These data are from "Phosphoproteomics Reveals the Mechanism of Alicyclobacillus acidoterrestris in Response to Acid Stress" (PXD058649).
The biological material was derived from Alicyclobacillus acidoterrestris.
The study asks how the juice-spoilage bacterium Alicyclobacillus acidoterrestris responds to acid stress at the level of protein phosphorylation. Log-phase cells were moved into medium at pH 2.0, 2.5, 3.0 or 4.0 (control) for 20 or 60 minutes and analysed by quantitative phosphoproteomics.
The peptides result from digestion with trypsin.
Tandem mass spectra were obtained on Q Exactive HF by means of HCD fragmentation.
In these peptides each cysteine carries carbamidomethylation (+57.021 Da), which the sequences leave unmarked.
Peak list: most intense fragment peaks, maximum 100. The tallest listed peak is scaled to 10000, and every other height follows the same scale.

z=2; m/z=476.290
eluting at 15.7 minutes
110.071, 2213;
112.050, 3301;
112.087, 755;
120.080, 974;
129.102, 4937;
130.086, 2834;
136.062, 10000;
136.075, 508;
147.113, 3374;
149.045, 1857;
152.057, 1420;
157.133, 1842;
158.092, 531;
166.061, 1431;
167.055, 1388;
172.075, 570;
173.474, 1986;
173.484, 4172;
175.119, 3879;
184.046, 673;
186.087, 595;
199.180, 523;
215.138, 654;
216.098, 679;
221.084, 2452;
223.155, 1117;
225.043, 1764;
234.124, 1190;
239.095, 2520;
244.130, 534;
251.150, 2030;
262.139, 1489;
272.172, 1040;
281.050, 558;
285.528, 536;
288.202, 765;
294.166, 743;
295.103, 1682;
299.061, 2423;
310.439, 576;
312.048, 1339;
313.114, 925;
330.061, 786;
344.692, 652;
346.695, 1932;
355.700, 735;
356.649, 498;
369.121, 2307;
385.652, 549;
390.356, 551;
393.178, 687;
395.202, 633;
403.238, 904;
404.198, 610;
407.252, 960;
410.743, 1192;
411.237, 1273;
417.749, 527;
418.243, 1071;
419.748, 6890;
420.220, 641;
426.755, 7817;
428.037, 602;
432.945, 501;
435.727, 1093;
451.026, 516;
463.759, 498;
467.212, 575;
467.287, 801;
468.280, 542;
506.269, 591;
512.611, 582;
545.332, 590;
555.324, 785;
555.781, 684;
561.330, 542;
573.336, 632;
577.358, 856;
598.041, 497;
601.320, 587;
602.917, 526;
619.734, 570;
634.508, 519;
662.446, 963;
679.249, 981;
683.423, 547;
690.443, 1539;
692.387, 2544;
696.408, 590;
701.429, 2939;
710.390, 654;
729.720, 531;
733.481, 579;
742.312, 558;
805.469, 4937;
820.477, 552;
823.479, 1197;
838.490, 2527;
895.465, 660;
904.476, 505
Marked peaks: 147.113 (y1); 262.139 (y2); 545.332 (y5); 701.429 (y6); 838.490 (y7); 419.748 (y7^2); 251.150 (b2); 407.252 (b3); 577.358 (b5); 690.443 (b6); 805.469 (b7); 403.238 (b7^2); 129.102 (y1-18); 130.086 (y1-17); 244.130 (y2-18); 683.423 (y6-18); 820.477 (y7-18); 410.743 (y7-18^2); 411.237 (y7-17^2); 223.155 (a2); 662.446 (a6); 467.287 (p-18^2); 110.071 (imm. H); 112.087 (imm. R-17)
Call: IHRLGLDK (confidence 99%)
Modified residues: none | Formula: C42H74N14O11 | Backbone bonds with an ion: 6 of 7 | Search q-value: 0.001 | Source protein: HAD family hydrolase (K1I37_21270, T0CWP6) | Order not fixed by the main ion series: L4-G5